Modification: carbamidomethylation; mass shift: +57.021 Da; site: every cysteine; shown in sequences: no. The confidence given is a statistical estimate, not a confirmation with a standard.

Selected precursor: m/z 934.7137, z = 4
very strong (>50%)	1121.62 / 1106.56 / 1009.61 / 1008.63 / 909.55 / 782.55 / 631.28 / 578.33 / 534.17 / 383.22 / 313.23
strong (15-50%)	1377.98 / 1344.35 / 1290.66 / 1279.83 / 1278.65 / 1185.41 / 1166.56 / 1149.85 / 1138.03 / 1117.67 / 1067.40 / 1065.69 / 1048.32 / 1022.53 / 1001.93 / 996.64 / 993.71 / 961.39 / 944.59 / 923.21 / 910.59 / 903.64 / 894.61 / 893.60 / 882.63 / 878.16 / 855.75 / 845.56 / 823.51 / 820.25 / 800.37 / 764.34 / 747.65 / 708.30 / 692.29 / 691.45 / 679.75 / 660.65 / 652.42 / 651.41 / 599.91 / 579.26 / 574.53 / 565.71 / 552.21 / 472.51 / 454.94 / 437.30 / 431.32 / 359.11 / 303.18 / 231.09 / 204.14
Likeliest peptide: VMPNTPAAVGEAASVMSLGTGATEEDGAIVAM[Oxidation]LFGAVGK
Estimated confidence: probable, 90%
Modified residues: oxidation on M32; Molecular formula: C160H263N41O55S3; Precursor mass error: +1.4 ppm; Matched intensity: 29%; Cleavages seen: 10 of 38; Stretches of unproven order: V1-M2, P3-A8, V9-A28, A31-M32, G35-A36, G38-K39
Fragment annotation: y2 at 204.14, b2 at 231.09, y3 at 303.18, y5 at 431.32, y6 at 578.33, y7 at 691.45, b8 at 782.55, y9 at 909.55, y9 isotope at 910.59, y10 at 1008.63, y10 isotope at 1009.61, y11 at 1121.62, b14-H2O at 1278.65, b14-H2O isotope at 1279.83, y27-H2O 2+ at 1290.66

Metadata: The sample under study is from Arabidopsis thaliana. Conditions of this sample: treatment: CLE45 peptide; material: roots; dose: 20 nM; time: 3 h treatment; extract: anti-GFP immunoprecipitate, gel lane 15-250 kDa. The proteins had been digested by trypsin. Spectrometer: Orbitrap Fusion. The fragment scans are low resolution (about ±0.5 m/z).